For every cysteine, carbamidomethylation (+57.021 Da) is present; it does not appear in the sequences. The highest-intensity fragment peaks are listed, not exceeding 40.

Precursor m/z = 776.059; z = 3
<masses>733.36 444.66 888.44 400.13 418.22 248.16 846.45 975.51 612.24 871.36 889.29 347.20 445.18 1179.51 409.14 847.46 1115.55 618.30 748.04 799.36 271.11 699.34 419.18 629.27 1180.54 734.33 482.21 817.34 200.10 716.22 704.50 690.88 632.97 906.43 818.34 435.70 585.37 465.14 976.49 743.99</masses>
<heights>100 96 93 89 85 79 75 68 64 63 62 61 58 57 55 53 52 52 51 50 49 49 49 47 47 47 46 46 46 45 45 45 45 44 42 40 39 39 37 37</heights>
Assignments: y7 at 733.36; y4 at 418.22; y2 at 248.16; y8 at 846.45; y9 at 975.51; y3 at 347.20; y11 at 1179.51; y8 M+1 at 847.46; y6 at 618.30; b3 at 271.11; b6-18 at 629.27; y11 M+1 at 1180.54; b5-18 at 482.21; b8-18 at 817.34; b2 at 200.10; b9 at 906.43; y9 M+1 at 976.49
Shortlist:
  QAAQTFSTAVAAGM[Oxidation]ELDSIAVTK (prob. 99%)
Mods: oxidation on M14
Molecular formula: C99H164N26O36S
Calculated mass: 2325.1522 Da
Explained intensity: 44%
Cleavages seen: 11 of 22
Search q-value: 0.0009
Protein match: Peptidase S8 and S53, subtilisin, kexin, sedolisin (Tery_2362, Q112J2)
Protein positions: 590-612
Taxon: Trichodesmium erythraeum
Observed mass: 2325.155 Da
Peptide ends: one end was not made by the enzyme
Residues the ladder does not order: Q1-A2, Q4-A9, V10-A12, G13-M14, S18-I19, T22-K23

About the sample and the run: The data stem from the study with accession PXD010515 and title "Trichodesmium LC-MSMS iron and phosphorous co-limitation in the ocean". In terms of species, the sample is from Trichodesmium erythraeum IMS101. Recorded for this sample: strain: IMS101. Digestion enzyme: trypsin. The data come from Orbitrap Fusion. Fragments were measured at unit resolution, so match them within 0.5 m/z.